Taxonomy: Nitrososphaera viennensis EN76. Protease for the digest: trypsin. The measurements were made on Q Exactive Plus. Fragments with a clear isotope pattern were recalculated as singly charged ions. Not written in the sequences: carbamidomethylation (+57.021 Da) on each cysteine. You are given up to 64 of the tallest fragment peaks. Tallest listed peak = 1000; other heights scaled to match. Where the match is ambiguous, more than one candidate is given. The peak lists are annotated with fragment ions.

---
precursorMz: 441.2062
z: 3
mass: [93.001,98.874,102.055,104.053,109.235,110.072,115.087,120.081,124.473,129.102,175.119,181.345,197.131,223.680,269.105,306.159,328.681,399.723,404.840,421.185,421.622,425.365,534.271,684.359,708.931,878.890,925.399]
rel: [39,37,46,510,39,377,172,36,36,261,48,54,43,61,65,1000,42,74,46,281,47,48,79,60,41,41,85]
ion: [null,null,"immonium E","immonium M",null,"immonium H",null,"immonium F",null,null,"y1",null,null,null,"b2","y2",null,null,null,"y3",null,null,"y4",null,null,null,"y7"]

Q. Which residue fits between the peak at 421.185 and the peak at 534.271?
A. A gap of 113.086 fits leucine or isoleucine (L/I), residue mass 113.084.

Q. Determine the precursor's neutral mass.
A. The m/z less the proton mass (1.00728), all multiplied by 3, is 1320.597 Da.

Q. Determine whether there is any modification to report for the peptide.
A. Modifications to report: none.

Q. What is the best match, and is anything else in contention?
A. MHKFDELDMR
Match confidence: 0.99

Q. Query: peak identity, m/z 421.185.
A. What appears at m/z 421.185 is y3, namely the last 3 residues (DMR), charge 1+.

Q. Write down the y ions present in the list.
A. y1, y2, y3, y4 and y7.